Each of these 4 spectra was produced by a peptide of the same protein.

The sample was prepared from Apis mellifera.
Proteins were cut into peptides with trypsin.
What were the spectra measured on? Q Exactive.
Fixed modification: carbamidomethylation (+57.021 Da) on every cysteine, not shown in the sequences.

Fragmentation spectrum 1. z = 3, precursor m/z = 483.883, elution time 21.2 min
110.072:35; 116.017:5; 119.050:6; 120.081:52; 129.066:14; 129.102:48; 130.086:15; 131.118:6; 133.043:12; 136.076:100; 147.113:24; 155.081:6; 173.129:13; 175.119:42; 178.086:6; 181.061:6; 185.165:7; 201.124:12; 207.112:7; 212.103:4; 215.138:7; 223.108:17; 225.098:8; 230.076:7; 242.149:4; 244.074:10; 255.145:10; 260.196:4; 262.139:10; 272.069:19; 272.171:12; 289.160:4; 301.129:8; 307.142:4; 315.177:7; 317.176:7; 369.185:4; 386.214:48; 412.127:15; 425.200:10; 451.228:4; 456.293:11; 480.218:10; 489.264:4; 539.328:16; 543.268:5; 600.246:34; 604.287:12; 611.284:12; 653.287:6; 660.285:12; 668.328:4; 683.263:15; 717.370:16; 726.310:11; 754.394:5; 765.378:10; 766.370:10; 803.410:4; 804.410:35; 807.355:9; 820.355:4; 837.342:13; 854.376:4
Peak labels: 175.12 = y(1)+ +R | 289.16 = y(2)+ +N | 386.21 = y(3)+ +P | 660.29 = y(6)+ +GGC | 807.36 = y(7)+ +F | 230.08 = b(2)+ +DN | 480.22 = b(4)+ +IH | 369.19 = y(3)-NH3+ | 110.07 = imm. H | 120.08 = imm. F | 133.04 = imm. C(cam) | 136.08 = imm. Y
Likeliest peptide: DNIHYFGGCPNR, 0.99

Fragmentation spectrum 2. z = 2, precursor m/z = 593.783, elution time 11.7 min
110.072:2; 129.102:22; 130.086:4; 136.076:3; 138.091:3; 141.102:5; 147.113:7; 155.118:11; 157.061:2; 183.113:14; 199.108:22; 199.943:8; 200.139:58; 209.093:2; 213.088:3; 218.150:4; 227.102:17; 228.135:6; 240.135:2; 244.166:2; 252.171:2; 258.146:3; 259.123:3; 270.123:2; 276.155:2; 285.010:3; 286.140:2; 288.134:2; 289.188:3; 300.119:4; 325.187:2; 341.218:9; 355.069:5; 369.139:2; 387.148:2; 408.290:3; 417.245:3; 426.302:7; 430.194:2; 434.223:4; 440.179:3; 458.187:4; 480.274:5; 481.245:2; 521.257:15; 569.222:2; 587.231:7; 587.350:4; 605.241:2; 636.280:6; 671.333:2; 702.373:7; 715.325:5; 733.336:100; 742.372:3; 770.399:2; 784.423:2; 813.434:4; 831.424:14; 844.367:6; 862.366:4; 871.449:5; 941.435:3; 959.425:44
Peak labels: 147.11 = y(1)+ +K | 276.16 = y(2)+ +E | 434.22 = y(4)+ +SA | 521.26 = y(5)+ +S | 636.28 = y(6)+ +D | 733.34 = y(7)+ +P | 959.43 = y(9)+ +PE | 228.14 = b(2)+ +NL | 325.19 = b(3)+ +P | 129.10 = y(1)-H2O+ | 130.09 = y(1)-NH3+ | 258.15 = y(2)-H2O+ | 715.33 = y(7)-H2O+ | 844.37 = y(8)-H2O+ | 200.14 = a(2)+ | 199.11 = int(PE-CO) | 209.09 = int(PE-H2O) | 213.09 = int(PD) | 227.10 = int(PE) | 300.12 = int(PDS) | 387.15 = int(PDSS) | 458.19 = int(PDSSA) | 587.23 = int(PDSSAE)
Likeliest peptide: NLPEPDSSAEK, 0.99
Probable second peptide in the scan: NLKEDGIQAAK (2+, m/z 593.82): 218.15 = y(2)+ | 289.19 = y(3)+ | 417.25 = y(4)+ | 587.35 = y(6)+ | 702.37 = y(7)+ | 770.40 = b(7)+ | 831.42 = y(8)+

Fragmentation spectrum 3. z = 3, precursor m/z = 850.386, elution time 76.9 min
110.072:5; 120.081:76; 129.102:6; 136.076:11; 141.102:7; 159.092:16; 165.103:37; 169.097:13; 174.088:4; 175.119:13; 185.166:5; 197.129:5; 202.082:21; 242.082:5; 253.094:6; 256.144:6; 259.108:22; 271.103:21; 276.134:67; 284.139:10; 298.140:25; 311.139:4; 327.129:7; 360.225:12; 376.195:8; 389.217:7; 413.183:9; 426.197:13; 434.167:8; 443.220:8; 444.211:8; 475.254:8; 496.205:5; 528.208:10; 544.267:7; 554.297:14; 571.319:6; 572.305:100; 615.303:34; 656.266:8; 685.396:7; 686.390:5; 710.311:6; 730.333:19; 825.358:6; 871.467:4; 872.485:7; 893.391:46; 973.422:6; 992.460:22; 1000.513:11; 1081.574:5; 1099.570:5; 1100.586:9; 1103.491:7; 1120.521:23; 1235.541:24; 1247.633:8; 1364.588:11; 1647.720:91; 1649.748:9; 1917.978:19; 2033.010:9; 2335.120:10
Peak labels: 175.12 = y(1)+ +R | 443.22 = y(3)+ +MH | 544.27 = y(4)+ +T | 615.30 = y(5)+ +A | 730.33 = y(6)+ +D | 893.39 = y(7)+ +Y | 992.46 = y(8)+ +V | 1120.52 = y(9)+ +Q | 1235.54 = y(10)+ +D | 1364.59 = y(11)+ +E | 1647.72 = y(13)+ +PW | 276.13 = b(2)+ +FQ | 389.22 = b(3)+ +I | 1103.49 = y(9)-NH3+ | 259.11 = b(2)-NH3+ | 141.10 = int(PA-CO) | 169.10 = int(PA) | 256.14 = int(PW-CO) | 284.14 = int(PW) | 298.14 = int(EPA) | 413.18 = int(EPW) | 528.21 = int(PWED) | 656.27 = int(PWEDQ) | 710.31 = int(PAEPWE) | 110.07 = imm. H | 120.08 = imm. F | 136.08 = imm. Y | 159.09 = imm. W
Likeliest peptide: FQISEPAEPWEDQVYDATMHR, 0.99

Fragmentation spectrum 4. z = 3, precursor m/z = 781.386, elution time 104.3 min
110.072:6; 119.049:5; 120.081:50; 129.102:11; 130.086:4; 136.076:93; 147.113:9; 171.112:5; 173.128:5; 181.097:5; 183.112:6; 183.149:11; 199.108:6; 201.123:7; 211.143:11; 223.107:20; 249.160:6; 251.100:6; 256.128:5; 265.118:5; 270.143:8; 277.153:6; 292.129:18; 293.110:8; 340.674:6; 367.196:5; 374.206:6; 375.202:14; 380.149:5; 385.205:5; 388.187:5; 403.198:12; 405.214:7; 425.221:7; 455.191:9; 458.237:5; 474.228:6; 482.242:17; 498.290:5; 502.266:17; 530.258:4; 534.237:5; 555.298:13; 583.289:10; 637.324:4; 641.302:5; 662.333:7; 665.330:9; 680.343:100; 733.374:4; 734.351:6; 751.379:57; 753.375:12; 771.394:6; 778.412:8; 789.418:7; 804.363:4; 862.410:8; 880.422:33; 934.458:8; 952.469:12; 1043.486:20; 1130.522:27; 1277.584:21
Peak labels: 147.11 = y(1)+ +K | 425.22 = y(3)+ +FM | 482.24 = y(4)+ +G | 583.29 = y(5)+ +T | 680.34 = y(6)+ +P | 340.67 = y(6)++ | 751.38 = y(7)+ +A | 880.42 = y(8)+ +E | 1043.49 = y(9)+ +Y | 1130.52 = y(10)+ +S | 1277.58 = y(11)+ +F | 201.12 = b(2)+ +IS | 385.21 = b(4)+ +SP | 498.29 = b(5)+ +I | 789.42 = b(7)+ +YQ | 952.47 = b(8)+ +Y | 129.10 = y(1)-H2O+ | 130.09 = y(1)-NH3+ | 662.33 = y(6)-H2O+ | 733.37 = y(7)-H2O+ | 734.35 = y(7)-NH3+ | 862.41 = y(8)-H2O+ | 183.11 = b(2)-H2O+ | 270.14 = b(3)-H2O+ | 367.20 = b(4)-H2O+ | 771.39 = b(7)-H2O+ | 934.46 = b(8)-H2O+ | 173.13 = a(2)+ | 171.11 = int(PT-CO) | 181.10 = int(PT-H2O) | 183.15 = int(PI-CO) | 199.11 = int(PT) | 211.14 = int(PI) | 223.11 = int(SY-CO) | 249.16 = int(IY-CO) | 251.10 = int(SY) | 256.13 = int(PTG) | 265.12 = int(YE-CO) | 277.15 = int(IY) | 292.13 = int(YQ) | 293.11 = int(YE) | 374.21 = int(PIY) | 403.20 = int(PTGF) | 405.21 = int(IYQ) | 455.19 = int(YQY) | 502.27 = int(PIYQ) | 534.24 = int(PTGFM) | 665.33 = int(PIYQY) | 778.41 = int(PIYQYL) | 120.08 = imm. F | 136.08 = imm. Y
Likeliest peptide: ISSPIYQYLFSYEAPTGFMK, 0.99

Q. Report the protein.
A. Carboxylic ester hydrolase (LOC409173, A0A7M7R6Q8).

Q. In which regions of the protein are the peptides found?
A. FQISEPAEPWEDQVYDATMHR (63-83), DNIHYFGGCPNR (189-200), ISSPIYQYLFSYEAPTGFMK (424-443), NLPEPDSSAEK (469-479).

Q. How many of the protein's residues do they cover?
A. That is 64 of 548 residues, so 12%.